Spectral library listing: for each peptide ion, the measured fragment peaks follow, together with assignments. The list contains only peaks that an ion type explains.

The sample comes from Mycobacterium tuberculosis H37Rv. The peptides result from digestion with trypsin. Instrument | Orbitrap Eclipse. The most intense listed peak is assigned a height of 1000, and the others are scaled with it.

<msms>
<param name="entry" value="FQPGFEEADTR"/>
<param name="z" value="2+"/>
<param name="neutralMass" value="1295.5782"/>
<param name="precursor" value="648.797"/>
<moz>120.081 155.081 175.119 259.108 276.134 276.167 302.151 391.197 431.193 462.232 511.234 560.235 591.275 720.318 867.386 924.407 1004.443 1021.459</moz>
<height>449 66 43 111 156 360 38 25 38 55 291 23 63 95 91 193 26 1000</height>
<assignment>"Imm-F" "internal-PG" "y1" "b2-NH3" "b2" "y2" "internal-PGF" "y3" "internal-PGFE" "y4" "y9++" "internal-PGFEE" "y5" "y6" "y7" "y8" "y9-NH3" "y9"</assignment>
</msms>
ID confidence: 0.99

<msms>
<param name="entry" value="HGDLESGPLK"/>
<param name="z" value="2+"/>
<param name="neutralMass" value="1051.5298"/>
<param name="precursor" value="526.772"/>
<moz>110.071 129.102 130.086 147.112 195.087 310.114 339.647 357.250 414.271 501.304 517.767 552.244 639.267 678.285 696.294 743.427 775.340 793.348 858.455 878.436 906.426 915.478</moz>
<height>873 346 378 493 341 166 166 192 148 270 178 150 76 238 895 187 95 85 283 194 265 1000</height>
<assignment>"Imm-H" "y1-H2O" "y1-NH3" "y1" "b2" "b3" "b7-H2O++" "y3" "y4" "y5" "precursor-H2O++" "b5" "b6" "b7-H2O" "b7" "y7" "b8-H2O" "b8" "y8" "a9" "b9" "y9"</assignment>
</msms>
ID confidence: 0.99

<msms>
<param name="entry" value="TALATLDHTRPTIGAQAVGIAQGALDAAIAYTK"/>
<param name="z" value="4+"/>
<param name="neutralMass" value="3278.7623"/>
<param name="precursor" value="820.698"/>
<moz>200.103 248.160 257.124 411.223 482.262 595.344 602.322 666.380 687.381 737.420 748.742 760.416 824.446 852.448 859.963 909.497 929.000 938.008 965.528 986.039 994.550 1030.066 1030.570 1036.565 1080.578 1093.587 1122.605 1158.124 1158.620 1204.626 1221.647 1222.654 1292.676</moz>
<height>65 63 66 92 142 81 67 97 47 132 217 63 257 319 424 313 60 1000 223 40 374 181 272 115 43 338 50 66 104 61 64 65 64</height>
<assignment>"internal-AQ" "y2" "internal-GAQ" "y3" "y4" "y5" "y12-H2O++" "y6" "b13-H2O++" "y7" "b23+++" "b15++" "b16++" "y8" "b17++" "b18++" "b19-H2O++" "b19++" "y9" "b20-NH3++" "b20++" "b21++" "b21++ M+1" "y10" "b10" "y11" "b23++" "b24++" "b24++ M+1" "y12-NH3" "y12" "y12 M+1" "y13"</assignment>
</msms>
ID confidence: 0.99